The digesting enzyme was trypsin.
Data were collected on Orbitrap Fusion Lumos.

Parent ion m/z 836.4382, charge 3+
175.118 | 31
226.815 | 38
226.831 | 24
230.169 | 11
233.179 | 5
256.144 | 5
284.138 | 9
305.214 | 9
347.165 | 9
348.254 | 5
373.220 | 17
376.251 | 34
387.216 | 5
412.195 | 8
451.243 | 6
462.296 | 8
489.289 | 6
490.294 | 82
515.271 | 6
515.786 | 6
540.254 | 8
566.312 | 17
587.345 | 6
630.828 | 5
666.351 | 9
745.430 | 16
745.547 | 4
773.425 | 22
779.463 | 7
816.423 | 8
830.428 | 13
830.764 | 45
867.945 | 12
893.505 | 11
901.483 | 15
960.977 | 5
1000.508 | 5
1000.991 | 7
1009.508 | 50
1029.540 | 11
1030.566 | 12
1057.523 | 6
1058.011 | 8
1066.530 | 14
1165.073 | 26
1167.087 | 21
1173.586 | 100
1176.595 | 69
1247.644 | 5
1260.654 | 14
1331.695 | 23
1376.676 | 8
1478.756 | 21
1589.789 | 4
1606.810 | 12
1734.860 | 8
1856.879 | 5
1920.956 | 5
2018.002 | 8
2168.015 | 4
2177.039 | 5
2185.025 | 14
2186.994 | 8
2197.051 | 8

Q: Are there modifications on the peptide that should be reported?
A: Yes. Reportable: a TMTpro tag on the N-terminus and a TMTpro tag on K13.

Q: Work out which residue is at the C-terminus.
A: That is arginine (R).

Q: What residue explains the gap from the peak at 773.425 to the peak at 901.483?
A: Between the peaks lies a gap of 128.058, matching glutamine (Q), for which the residue mass is 128.059.

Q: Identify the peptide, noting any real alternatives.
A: (+304.21)-ANPWQQFAETHNK(+304.21)GDR [99%]

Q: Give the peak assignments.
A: y1 at 175.118, internal-PW-28 at 256.144, internal-PW at 284.138, cleaved tag at 305.214, y3 at 347.165, a1 at 348.254, b1 at 376.251, internal-PWQ at 412.195, a2 at 462.296, b2 at 490.294, y6(2+) at 515.786, internal-PWQQ at 540.254, y7(2+) at 566.312, b3 at 587.345, y8(2+) at 630.828, y9(2+) at 666.351, a4 at 745.430, b4 at 773.425, y4 at 779.463, parent-18(3+) at 830.428, parent-17(3+) at 830.764, y12(2+) at 867.945, y5 at 893.505, b5 at 901.483, y13(2+) at 960.977, y14-18(2+) at 1000.508, y14-17(2+) at 1000.991, y14(2+) at 1009.508, b6 at 1029.540, y6 at 1030.566, y15-18(2+) at 1057.523, y15-17(2+) at 1058.011, y15(2+) at 1066.530, b15(2+) at 1167.087, b7 at 1176.595, b8 at 1247.644, y8 at 1260.654, y9 at 1331.695, b9 at 1376.676, y10 at 1478.756, y11-17 at 1589.789, y11 at 1606.810, y12 at 1734.860, y13 at 1920.956, y14 at 2018.002

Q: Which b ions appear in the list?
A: b1, b2, b3, b4, b5, b6, b7, b8, b9 and b15.

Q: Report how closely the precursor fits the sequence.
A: Compared with the calculated m/z (836.4394), the error amounts to -1.4 ppm.

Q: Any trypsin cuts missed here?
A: 1, on the C-terminal side of K13.